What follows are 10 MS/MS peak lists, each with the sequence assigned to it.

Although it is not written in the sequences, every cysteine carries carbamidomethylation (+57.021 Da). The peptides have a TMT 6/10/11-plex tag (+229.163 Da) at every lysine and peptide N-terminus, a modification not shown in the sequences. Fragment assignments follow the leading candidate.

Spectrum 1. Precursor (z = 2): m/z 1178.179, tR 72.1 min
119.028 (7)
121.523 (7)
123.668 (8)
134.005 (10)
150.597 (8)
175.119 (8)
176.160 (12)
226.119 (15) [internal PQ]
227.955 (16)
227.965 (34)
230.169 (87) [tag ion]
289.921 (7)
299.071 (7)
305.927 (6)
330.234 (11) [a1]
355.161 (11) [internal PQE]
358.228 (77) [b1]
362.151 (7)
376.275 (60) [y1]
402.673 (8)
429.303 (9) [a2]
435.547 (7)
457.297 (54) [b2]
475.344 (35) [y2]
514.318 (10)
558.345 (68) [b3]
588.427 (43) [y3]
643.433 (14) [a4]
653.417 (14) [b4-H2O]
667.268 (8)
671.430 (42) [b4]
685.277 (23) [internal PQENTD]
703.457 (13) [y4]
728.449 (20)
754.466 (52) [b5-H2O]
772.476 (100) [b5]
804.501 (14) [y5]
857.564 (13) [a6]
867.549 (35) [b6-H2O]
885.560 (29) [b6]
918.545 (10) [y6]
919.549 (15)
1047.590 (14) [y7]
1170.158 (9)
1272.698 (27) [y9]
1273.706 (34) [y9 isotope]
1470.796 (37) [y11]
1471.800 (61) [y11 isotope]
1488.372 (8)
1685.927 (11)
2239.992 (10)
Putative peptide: QVTITIPTPQENTDIVK
Match probability: 0.99
Modifications: only the fixed ones
Residues whose order the peaks leave open: P7-T8, P9-Q10

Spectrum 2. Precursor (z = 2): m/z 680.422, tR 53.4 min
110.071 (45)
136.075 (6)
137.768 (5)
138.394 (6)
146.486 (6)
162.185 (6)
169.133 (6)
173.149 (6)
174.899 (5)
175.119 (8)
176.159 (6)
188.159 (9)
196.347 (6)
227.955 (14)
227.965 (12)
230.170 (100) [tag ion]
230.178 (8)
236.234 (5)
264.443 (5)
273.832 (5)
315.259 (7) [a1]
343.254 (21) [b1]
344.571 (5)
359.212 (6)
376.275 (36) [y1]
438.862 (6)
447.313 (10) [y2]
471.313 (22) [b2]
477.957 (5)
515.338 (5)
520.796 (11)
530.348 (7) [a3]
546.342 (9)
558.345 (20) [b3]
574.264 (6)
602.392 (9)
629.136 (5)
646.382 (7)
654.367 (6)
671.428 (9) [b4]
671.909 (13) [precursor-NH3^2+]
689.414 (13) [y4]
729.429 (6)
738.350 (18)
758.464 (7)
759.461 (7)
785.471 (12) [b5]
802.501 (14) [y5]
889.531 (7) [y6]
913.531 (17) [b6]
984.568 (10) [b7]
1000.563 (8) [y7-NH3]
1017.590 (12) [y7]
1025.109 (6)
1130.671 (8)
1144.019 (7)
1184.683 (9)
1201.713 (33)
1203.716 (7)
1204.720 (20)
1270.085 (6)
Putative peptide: LQSLNQAK
Match probability: 0.99
Modifications: only the fixed ones
Residues whose order the peaks leave open: none

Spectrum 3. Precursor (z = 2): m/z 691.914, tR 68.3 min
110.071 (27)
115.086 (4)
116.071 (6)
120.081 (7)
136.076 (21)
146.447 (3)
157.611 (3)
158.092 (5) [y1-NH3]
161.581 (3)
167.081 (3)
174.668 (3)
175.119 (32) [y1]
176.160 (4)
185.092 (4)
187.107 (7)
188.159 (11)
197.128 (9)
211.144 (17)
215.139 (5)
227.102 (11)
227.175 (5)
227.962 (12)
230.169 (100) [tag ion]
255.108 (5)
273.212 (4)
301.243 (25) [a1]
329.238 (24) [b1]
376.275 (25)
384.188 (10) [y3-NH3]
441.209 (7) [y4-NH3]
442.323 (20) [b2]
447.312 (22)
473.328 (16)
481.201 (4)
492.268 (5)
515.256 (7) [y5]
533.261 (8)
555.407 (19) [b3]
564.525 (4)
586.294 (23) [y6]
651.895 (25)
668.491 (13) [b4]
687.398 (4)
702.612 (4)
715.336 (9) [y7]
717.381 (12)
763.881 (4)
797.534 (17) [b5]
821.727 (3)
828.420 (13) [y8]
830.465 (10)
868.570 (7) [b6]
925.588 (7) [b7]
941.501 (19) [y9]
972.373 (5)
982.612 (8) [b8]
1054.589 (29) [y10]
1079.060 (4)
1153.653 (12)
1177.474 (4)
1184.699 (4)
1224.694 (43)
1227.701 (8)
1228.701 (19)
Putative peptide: VLLLEAGGPER
Match probability: 0.99
Modifications: only the fixed ones
Residues whose order the peaks leave open: P9-E10

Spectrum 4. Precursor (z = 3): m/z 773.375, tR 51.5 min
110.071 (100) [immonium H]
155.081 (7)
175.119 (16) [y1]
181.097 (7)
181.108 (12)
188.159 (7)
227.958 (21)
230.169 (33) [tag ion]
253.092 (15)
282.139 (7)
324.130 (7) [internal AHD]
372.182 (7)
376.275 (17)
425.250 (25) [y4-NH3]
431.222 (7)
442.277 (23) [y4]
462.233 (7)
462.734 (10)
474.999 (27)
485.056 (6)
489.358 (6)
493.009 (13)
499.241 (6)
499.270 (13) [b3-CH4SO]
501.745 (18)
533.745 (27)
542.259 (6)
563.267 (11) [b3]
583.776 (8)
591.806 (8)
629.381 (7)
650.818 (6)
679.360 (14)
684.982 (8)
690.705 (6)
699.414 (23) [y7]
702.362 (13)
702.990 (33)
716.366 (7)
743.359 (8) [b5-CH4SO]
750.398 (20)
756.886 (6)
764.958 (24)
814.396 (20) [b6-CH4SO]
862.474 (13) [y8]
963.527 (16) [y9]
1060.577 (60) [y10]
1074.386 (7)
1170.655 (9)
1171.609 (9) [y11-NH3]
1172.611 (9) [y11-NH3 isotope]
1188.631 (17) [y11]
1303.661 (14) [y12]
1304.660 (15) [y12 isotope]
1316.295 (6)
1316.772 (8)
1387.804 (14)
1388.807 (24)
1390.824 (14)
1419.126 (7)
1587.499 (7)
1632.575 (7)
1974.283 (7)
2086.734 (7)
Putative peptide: M(ox)EGPM(ox)AHDQPTYASVPGIR
Match probability: 0.99
Modifications: oxidation on M1 and oxidation on M5
Residues whose order the peaks leave open: M1-G3, P4-H7, A13-V15, P16-I18

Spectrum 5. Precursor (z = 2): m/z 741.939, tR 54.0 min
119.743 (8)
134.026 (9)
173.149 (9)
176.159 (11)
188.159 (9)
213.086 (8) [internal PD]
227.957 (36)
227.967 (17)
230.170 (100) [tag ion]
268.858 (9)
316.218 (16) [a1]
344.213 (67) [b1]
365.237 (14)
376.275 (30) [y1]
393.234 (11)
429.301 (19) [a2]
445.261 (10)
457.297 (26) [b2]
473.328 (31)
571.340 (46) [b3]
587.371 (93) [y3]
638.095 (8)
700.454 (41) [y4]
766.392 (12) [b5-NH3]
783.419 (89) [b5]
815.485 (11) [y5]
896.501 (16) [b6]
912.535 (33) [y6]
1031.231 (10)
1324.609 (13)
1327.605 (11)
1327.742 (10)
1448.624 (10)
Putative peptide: NLNPDIPNK
Match probability: 0.99
Modifications: only the fixed ones
Residues whose order the peaks leave open: P7-N8

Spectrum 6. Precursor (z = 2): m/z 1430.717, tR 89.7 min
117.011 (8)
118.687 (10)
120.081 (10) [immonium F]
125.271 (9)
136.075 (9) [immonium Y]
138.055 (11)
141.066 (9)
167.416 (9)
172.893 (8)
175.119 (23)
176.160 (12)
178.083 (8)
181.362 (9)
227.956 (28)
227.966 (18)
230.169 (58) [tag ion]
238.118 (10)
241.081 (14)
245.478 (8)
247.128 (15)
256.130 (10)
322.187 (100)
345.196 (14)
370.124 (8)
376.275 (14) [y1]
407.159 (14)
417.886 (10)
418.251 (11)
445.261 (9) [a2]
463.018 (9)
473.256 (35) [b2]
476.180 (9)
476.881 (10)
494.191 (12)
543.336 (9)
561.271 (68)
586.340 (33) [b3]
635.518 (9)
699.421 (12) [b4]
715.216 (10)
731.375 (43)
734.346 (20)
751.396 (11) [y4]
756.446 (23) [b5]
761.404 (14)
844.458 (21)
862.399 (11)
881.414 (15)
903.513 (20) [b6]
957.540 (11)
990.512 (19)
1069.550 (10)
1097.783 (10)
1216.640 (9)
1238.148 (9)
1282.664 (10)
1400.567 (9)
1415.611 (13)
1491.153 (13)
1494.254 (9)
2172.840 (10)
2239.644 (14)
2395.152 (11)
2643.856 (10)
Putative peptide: NEILGFAPDGITTYWSDNCTK
Match probability: 0.90
Modifications: only the fixed ones
Residues whose order the peaks leave open: N1-E2, A7-D17, N18-T20

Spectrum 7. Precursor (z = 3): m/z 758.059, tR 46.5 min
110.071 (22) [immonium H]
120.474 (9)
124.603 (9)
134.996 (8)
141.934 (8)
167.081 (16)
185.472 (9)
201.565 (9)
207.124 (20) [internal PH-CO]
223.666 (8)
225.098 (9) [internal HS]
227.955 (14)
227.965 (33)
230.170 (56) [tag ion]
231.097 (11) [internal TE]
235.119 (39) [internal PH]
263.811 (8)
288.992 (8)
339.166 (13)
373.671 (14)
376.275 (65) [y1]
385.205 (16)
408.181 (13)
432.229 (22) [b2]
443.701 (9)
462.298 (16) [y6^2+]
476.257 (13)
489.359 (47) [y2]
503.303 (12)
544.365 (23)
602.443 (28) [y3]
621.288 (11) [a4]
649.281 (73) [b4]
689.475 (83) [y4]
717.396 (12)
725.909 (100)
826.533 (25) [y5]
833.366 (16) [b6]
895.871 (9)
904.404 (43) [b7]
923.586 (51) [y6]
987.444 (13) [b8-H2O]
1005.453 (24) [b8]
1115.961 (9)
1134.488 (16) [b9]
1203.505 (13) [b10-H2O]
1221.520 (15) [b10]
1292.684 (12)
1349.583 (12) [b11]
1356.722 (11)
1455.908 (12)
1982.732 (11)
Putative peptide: SDGCPSATESQPHSILK
Match probability: 0.99
Modifications: only the fixed ones
Residues whose order the peaks leave open: S1-D2, G3-C4, P5-S6

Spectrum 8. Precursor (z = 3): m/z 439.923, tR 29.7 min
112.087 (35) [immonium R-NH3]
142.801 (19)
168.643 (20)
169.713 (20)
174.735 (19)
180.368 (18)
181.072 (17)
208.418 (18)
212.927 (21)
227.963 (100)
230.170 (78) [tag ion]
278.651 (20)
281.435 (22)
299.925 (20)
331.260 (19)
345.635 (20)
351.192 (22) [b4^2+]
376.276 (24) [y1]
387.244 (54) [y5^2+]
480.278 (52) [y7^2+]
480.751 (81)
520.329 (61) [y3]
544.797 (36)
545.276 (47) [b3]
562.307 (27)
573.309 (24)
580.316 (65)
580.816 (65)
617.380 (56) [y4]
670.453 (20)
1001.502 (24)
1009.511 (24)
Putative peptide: EADRPGSK
Match probability: 0.99
Modifications: only the fixed ones
Residues whose order the peaks leave open: A2-D3, G6-S7

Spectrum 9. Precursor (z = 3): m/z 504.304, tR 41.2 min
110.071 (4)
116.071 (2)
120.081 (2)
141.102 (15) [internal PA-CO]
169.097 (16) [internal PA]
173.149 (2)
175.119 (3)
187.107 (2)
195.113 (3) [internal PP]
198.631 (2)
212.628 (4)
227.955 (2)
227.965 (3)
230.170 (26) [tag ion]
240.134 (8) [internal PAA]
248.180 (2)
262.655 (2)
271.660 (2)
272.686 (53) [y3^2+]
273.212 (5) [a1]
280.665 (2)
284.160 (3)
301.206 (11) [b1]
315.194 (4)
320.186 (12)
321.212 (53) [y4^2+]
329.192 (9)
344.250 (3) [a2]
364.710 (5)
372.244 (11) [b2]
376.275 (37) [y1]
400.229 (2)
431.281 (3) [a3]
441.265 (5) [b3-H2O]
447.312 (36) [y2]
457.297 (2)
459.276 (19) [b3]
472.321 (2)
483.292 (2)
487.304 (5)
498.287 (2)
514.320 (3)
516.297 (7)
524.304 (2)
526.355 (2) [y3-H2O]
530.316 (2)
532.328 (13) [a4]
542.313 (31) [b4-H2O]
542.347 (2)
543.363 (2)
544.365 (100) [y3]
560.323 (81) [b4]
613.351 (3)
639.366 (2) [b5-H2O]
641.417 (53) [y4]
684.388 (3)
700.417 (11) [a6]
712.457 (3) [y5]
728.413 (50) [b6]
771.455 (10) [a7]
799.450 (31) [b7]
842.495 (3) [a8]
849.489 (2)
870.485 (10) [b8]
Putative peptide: AASTPAAAPPAK
Match probability: 0.99
Modifications: only the fixed ones
Residues whose order the peaks leave open: P5-A6

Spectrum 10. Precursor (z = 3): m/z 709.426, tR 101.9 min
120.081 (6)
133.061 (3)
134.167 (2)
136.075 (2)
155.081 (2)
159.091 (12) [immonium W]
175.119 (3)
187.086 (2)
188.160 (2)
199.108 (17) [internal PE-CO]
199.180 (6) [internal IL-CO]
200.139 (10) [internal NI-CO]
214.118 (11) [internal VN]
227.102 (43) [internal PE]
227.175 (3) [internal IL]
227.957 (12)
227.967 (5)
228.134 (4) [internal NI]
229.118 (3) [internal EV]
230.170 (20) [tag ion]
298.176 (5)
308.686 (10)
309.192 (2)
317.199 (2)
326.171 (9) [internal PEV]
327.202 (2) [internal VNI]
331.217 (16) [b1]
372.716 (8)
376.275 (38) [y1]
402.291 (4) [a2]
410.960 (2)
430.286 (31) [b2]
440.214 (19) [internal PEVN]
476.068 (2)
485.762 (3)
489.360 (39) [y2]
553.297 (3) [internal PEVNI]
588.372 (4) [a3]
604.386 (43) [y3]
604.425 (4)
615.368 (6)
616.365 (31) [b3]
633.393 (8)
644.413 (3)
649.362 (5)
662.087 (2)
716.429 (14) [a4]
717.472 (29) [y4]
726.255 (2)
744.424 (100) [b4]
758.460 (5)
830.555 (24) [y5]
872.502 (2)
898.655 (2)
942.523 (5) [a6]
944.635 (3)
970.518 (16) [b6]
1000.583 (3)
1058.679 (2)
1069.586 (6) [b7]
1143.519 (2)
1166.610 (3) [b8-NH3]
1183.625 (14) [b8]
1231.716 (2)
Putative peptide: TVWQPEVNILLDLK
Match probability: 0.99
Modifications: only the fixed ones
Residues whose order the peaks leave open: P5-E6

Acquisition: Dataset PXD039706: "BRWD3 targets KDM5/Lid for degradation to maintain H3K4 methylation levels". Source species: Drosophila melanogaster. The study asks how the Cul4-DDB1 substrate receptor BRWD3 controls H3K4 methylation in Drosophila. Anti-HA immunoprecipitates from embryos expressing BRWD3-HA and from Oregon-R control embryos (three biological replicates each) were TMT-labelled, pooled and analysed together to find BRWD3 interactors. Recorded for this sample: material: embryos; time: 18-24 h after egg laying; extract: anti-HA immunoprecipitation; mixed conditions: BRWD3-HA IP and Oregon-R control IP, 3 replicates each. Proteolytic enzyme: trypsin. The instrument in this experiment was Orbitrap Fusion; ions were fragmented by HCD.